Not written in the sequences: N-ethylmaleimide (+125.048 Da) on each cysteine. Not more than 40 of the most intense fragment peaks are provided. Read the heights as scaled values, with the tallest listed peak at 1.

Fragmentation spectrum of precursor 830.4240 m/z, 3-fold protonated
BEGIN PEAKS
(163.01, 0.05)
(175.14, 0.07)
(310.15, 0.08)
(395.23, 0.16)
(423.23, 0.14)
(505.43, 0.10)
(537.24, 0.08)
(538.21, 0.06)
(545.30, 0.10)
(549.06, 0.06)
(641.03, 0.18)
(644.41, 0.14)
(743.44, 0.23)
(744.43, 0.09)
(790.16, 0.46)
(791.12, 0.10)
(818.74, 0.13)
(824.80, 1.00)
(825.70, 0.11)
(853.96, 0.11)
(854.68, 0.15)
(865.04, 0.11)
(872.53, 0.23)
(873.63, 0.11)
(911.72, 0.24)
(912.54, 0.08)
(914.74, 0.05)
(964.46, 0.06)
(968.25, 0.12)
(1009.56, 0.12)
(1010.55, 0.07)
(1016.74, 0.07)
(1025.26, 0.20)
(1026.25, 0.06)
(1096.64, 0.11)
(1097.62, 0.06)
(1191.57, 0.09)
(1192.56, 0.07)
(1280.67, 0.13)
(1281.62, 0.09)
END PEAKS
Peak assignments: -
Rank 1: no reliable match

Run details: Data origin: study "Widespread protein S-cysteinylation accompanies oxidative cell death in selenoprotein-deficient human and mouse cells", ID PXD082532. The study's record names Homo sapiens and Mus musculus. The study asks whether disrupting selenocysteine metabolism upstream of GPX4 drives oxidative cell death, measuring protein S-cysteinylation. PSTK-knockout human HT-1080 cells and Txnrd1-knockout mouse Pfa1 cells were treated with or without buthionine sulfoximine to deplete glutathione, in the presence of liproxstatin-1, and cysteinylated, NEM-capped and unmodified cysteines were quantified in the same run. Conditions of this sample: extract: in-gel tryptic digest. The digestion used trypsin. Precursors were fragmented using HCD; instrument: Orbitrap Fusion Lumos. Fragments were measured at unit resolution, so match them within 0.5 m/z.